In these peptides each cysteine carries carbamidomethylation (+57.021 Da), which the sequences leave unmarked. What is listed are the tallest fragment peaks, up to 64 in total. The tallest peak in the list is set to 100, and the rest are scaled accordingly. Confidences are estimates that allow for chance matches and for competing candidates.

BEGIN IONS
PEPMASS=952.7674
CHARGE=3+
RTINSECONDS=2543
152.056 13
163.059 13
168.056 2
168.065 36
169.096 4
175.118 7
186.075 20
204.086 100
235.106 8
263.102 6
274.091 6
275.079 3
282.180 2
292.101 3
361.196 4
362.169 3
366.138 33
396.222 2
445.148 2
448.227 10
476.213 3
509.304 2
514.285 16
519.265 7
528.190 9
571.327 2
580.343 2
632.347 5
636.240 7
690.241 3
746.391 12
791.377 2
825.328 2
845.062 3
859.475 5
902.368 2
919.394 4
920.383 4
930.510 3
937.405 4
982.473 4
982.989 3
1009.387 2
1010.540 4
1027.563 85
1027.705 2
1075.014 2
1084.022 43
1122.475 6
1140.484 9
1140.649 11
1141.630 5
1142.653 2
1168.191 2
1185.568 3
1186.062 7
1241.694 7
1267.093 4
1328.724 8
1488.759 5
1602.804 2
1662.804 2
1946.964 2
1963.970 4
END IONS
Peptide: DFVNCSTLPALNLASWR, glycosylated (about 892 Da of glycan, composition uncertain)
Chance of being right: 0.90
Identified fragments: 168.065 [ox HexNAc-2H2O], 169.096 [int(PA)], 175.118 [y1], 186.075 [ox HexNAc-H2O], 204.086 [ox HexNAc], 235.106 [a2], 263.102 [b2], 275.079 [int(NC)], 282.180 [int(LPA)], 361.196 [y2], 362.169 [b3], 366.138 [ox HexHexNAc], 396.222 [int(PALN)], 448.227 [y3], 476.213 [b4], 509.304 [int(PALNL)], 514.285 [y9++], 519.265 [y4], 528.190 [ox Hex2HexNAc], 580.343 [int(PALNLA)], 632.347 [y5], 636.240 [b5], 746.391 [y6], 859.475 [y7], 919.394 [b8-H2O], 920.383 [b8-NH3], 930.510 [y8], 937.405 [b8], 1010.540 [y9-NH3], 1027.563 [y9], 1084.022 [Y1++], 1140.649 [y10], 1185.568 [Y2++], 1186.062 [Y2++ isotope], 1241.694 [y11], 1328.724 [y12], 1488.759 [y13], 1602.804 [y14], 1963.970 [Y0]

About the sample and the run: Cleavage enzyme: trypsin. Dissociation method: HCD.